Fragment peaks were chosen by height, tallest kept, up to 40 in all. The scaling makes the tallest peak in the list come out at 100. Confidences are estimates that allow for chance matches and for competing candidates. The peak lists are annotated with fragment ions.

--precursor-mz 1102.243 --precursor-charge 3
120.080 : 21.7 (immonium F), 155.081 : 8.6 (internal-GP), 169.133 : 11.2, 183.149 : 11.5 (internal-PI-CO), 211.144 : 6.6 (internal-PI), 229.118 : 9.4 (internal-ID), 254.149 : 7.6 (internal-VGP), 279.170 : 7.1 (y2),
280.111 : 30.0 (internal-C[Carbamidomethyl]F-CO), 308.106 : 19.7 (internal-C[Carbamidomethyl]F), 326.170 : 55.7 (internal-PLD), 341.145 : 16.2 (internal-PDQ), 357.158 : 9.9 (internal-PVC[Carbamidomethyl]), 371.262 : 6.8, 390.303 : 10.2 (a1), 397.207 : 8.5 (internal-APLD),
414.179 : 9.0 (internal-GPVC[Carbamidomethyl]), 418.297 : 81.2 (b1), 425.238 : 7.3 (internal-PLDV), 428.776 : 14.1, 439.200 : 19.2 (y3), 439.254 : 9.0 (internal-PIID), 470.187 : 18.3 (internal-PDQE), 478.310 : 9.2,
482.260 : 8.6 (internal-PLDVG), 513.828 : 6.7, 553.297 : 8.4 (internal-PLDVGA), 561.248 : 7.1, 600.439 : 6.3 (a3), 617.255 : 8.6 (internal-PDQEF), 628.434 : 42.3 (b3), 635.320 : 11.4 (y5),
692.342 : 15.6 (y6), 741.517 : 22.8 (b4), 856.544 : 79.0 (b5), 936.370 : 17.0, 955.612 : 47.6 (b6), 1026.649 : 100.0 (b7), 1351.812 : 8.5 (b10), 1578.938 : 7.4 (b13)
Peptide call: [TMTpro]-LPIIDVAPLDVGAPDQEFGFDVGPVC[Carbamidomethyl]FL, probability 90%
Chemical formula: C148[13C]7H235N31[15N]2O44S
Matched intensity: 91%
Bonds covered: 12 of 27
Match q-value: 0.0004
Neutral mass: 3303.707 Da
Order taken from the database: P2-I3, P8-D10, V11-A13, P14-V22, P24-V25, F27-L28

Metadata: The origin of the sample is Homo sapiens. The sample was digested using trypsin. The instrument was Orbitrap Exploris 480, and the fragmentation method was HCD.